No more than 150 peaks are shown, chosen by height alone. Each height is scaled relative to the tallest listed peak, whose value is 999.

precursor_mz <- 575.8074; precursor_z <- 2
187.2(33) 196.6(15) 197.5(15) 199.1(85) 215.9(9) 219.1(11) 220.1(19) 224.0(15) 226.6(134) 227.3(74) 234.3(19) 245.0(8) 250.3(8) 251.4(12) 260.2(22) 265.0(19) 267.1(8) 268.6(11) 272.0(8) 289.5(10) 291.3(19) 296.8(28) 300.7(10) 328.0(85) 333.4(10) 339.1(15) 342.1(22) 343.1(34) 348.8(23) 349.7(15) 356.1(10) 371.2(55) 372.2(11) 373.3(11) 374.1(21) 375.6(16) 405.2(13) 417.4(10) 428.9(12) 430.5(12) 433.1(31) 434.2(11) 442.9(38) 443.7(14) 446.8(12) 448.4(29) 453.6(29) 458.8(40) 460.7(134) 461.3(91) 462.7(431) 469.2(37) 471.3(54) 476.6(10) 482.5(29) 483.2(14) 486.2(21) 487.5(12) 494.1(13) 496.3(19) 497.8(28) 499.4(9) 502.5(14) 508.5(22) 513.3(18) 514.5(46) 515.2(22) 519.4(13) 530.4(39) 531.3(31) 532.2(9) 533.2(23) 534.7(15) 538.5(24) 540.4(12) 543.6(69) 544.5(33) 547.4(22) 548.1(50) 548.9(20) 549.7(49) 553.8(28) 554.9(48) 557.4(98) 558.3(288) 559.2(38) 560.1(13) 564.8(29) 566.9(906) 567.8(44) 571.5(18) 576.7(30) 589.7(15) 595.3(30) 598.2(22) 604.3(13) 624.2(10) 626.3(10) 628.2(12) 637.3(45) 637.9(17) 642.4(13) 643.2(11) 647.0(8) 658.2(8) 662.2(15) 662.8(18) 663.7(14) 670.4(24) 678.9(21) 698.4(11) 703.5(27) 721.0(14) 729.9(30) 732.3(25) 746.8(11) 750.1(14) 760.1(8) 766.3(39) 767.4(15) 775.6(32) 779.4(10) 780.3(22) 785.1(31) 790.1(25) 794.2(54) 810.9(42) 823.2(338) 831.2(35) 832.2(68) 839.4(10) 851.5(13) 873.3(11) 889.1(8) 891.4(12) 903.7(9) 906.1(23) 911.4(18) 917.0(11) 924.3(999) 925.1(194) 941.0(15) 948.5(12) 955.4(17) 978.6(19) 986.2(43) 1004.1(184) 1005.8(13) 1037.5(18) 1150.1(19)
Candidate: LITGEEM(+15.99)TIK - 99%
PTMs: oxidation on M7; Elemental formula: C49H87N11O18S; Precursor error: +4.4 ppm; Matched intensity: 49%; Cleavages seen: 7 of 9; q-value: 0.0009; Protein match: LSU ribosomal protein L7AE (C8U37_1094, A0A2T5IK76); Position in protein: 20-29
Interpreted peaks: y8 = 924.3, parent-18^2 = 566.9, y8^2 = 462.7, y7 = 823.2, y8 isotope = 925.1, b9 = 1004.1, a2 = 199.1, b3 = 328.0, y5 = 637.3, y6 = 766.3, y3-18 = 343.1, b7 = 790.1, y2 = 260.2, y6 isotope = 767.4

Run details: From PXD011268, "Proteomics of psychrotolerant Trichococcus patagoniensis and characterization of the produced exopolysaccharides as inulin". Derived from Trichococcus patagoniensis. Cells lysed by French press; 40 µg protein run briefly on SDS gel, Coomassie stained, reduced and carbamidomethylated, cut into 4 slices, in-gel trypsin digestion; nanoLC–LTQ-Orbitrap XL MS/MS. The sample: strain: DSM 18806T; material: cells; treatment: growth at 30 °C; extract: French press lysate, in-gel tryptic digest; fraction: gel slice d. The proteins underwent trypsin digestion. Fragmentation by CID. MS2 resolution: low (0.5 m/z tolerance).